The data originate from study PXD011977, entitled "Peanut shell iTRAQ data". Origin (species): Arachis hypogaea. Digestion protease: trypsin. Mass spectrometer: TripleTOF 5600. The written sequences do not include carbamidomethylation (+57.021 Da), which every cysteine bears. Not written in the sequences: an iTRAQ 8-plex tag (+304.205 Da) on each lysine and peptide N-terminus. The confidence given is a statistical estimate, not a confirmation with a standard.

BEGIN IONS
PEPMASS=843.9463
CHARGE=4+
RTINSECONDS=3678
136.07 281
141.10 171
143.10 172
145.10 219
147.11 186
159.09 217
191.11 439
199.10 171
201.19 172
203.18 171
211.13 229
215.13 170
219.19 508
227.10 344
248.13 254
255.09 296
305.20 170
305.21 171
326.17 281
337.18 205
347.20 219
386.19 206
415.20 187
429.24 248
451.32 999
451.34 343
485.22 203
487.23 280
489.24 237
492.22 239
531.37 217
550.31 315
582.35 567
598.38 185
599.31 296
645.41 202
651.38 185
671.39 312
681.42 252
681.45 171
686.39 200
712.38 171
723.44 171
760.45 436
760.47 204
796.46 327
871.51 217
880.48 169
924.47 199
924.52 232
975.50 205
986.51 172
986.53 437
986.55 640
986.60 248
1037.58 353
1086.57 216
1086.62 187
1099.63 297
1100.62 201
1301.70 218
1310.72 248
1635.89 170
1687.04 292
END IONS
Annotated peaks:
451.32	y1
986.55	b6
582.35	y2
760.45	b4
1037.58	y6
796.46	y4
1099.63	b7
326.17	internal PEV
681.42	y3
924.52	y5
1301.70	b9
531.37	b2
305.21	cleaved tag
Top candidate: ILNDPELMAAFSDPEVM(+15.99)AALQDVMK
Reliability: moderate
Other possibilities: ILNDPELM(+15.99)AAFSDPEVMAALQDVMK - very low
Precursor neutral mass: 3371.756 Da